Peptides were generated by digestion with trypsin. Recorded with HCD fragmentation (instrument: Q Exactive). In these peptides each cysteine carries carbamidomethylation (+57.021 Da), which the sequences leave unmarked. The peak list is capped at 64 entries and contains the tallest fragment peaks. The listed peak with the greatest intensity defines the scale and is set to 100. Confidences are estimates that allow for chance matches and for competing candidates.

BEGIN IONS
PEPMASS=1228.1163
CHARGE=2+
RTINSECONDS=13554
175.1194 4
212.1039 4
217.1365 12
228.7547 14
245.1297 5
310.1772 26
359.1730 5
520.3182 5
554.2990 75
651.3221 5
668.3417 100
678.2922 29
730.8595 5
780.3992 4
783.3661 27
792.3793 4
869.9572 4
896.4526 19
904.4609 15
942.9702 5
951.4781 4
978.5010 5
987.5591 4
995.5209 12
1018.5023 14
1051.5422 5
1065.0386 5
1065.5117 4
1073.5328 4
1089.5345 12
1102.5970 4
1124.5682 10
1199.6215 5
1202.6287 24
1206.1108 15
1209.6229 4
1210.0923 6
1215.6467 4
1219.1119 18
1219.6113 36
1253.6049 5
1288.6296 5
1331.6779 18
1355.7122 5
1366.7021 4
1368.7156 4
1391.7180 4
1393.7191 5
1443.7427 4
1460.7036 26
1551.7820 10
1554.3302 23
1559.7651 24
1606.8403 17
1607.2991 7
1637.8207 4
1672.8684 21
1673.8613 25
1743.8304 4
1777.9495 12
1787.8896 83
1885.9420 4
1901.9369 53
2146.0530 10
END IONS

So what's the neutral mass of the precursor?
Neutral mass = 2 × (m/z − 1.00728) = 2454.218 Da.

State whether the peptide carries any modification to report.
No reportable modification.

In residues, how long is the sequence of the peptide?
It contains 21 residues.

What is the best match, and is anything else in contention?
TMSRSDLLNALEEVIDNPFYK (very strong, 99%)

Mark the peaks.
212.1039 int NP
217.1365 int PF-CO
245.1297 int PF
310.1772 y2
359.1730 int NPF
554.2990 y4
651.3221 y5-NH3
668.3417 y5
678.2922 b6
730.8595 b13²⁺
780.3992 b14²⁺
783.3661 y6
896.4526 y7
904.4609 b8
942.9702 b17-NH3²⁺
951.4781 b17²⁺
978.5010 y8-NH3
995.5209 y8
1018.5023 b9
1073.5328 b19²⁺
1089.5345 b10
1124.5682 y9
1202.6287 b11
1219.1119 precursor-H2O²⁺
1219.6113 precursor-NH3²⁺
1253.6049 y10
1331.6779 b12
1366.7021 y11
1460.7036 b13
1551.7820 y13
1559.7651 b14
1672.8684 b15
1673.8613 b15 13C
1777.9495 y15
1787.8896 b16
1901.9369 b17
2146.0530 b19